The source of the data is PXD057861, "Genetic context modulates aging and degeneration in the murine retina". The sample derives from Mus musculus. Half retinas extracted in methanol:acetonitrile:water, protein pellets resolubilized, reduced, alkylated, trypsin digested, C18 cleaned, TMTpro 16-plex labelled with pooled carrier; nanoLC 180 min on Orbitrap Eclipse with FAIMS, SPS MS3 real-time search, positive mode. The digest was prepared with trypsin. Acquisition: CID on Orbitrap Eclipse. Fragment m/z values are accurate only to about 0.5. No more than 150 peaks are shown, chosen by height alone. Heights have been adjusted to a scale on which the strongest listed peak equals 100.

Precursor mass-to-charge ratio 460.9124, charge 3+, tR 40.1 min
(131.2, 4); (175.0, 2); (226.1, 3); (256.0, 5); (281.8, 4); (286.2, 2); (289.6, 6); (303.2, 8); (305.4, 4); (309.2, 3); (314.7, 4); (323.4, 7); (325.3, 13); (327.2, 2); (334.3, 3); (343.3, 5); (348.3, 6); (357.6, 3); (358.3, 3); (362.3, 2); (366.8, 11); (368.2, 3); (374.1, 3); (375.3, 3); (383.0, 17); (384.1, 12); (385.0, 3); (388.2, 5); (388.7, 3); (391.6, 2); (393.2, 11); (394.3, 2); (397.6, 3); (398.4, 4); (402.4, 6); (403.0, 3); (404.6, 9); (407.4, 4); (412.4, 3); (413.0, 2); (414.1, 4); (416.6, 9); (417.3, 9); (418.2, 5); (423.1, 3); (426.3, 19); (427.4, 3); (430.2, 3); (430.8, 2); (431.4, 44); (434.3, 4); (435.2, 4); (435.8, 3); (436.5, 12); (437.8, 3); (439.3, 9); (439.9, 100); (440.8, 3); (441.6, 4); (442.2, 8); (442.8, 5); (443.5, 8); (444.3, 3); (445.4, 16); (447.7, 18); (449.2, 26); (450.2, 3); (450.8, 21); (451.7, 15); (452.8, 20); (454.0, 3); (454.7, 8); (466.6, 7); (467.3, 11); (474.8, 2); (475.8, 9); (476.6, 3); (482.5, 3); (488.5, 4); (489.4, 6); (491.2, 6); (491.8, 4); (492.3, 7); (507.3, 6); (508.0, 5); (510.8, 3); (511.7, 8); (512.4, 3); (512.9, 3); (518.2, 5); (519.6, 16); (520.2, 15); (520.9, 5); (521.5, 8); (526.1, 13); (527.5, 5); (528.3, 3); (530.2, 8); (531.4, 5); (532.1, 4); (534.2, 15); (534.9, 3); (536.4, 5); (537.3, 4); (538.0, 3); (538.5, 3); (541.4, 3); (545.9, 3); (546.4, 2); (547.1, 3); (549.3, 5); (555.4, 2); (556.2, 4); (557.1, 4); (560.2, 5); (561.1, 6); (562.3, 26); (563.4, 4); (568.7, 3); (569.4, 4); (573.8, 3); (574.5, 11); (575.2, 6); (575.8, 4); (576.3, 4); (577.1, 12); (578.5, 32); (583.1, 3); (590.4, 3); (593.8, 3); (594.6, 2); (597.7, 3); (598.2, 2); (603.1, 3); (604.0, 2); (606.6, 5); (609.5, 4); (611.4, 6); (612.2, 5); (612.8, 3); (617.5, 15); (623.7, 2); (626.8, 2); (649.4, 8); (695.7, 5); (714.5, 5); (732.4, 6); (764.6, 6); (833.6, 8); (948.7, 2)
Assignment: (tmtpro)-MAAADSVQQR
Estimated probability: 0.99
Mods: a TMTpro tag on the N-terminus | Formula: C50[13C]7H98N16[15N]2O19S | Calculated monoisotopic mass: 1379.7152 Da | Mass error: +0.1 ppm | Intensity explained: 18% | Bonds covered: 6 of 9 | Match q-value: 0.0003 | Taxon: Mus musculus | Observed mass: 1379.715 Da | Order taken from the database: Q8-R10
Fragment ions:
366.8 → y6^2
383.0 → b5^2
426.3 → b6^2
431.4 → y3
436.5 → b1
475.8 → b7^2
530.2 → y4
578.5 → b3
617.5 → y5
649.4 → b4
764.6 → b5
833.6 → b6-18